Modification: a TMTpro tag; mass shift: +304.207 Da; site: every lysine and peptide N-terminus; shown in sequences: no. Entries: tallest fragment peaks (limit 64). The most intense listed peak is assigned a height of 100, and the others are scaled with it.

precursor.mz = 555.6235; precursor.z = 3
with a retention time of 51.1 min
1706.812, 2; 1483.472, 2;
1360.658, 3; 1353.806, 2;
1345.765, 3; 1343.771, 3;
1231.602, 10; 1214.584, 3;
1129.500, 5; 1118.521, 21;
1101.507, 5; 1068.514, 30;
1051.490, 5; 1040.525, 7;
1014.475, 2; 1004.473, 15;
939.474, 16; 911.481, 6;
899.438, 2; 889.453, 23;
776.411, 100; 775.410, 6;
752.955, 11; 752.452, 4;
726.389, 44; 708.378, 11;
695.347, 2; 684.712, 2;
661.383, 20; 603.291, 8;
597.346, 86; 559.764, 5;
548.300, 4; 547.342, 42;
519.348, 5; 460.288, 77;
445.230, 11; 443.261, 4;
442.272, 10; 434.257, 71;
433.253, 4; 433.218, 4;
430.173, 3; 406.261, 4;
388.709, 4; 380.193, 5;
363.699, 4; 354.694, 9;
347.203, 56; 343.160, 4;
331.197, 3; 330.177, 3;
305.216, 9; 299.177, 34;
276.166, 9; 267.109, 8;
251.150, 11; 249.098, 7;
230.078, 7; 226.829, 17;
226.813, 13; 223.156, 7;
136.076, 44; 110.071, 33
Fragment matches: 276.17 [y2] | 347.20 [y3] | 460.29 [y4] | 597.35 [y5] | 299.18 [y5^2] | 726.39 [y6] | 363.70 [y6^2] | 889.45 [y7] | 445.23 [y7^2] | 1004.47 [y8] | 1118.52 [y9] | 559.76 [y9^2] | 1231.60 [y10] | 434.26 [b1] | 547.34 [b2] | 661.38 [b3] | 776.41 [b4] | 939.47 [b5] | 1068.51 [b6] | 603.29 [b7^2] | 695.35 [b9^2] | 330.18 [y3-NH3] | 442.27 [y4-H2O] | 443.26 [y4-NH3] | 708.38 [y6-H2O] | 354.69 [y6-H2O^2] | 1214.58 [y10-NH3] | 1051.49 [b6-NH3] | 406.26 [a1] | 519.35 [a2] | 911.48 [a5] | 1040.53 [a6] | 223.16 [internal-HL-CO] | 230.08 [internal-ND] | 249.10 [internal-EH-H2O] | 251.15 [internal-HL] | 267.11 [internal-EH] | 343.16 [internal-IND] | 380.19 [internal-EHL] | 430.17 [internal-YEH] | 110.07 [immonium H] | 136.08 [immonium Y] | 305.22 [cleaved tag]
Candidates:
* EINDYEHLATR - 0.99
Calculated monoisotopic mass: 1663.8490 Da; Backbone bonds with an ion: 9 of 10; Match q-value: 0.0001; Protein match: Methionine--tRNA ligase (metG, Q6MMA3); Residues: 520-530; Order not shown by the fragments: T10-R11

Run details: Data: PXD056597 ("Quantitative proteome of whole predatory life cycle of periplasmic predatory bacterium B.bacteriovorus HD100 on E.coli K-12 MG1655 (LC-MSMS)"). Sampled organism(s): Bdellovibrio bacteriovorus HD100. The sample: strain: HD100 and K-12 MG1655; material: cell pellet; genotype: wild type; medium: Ca/HEPES buffer. The protease here was trypsin. MS/MS acquired on Orbitrap Fusion Lumos.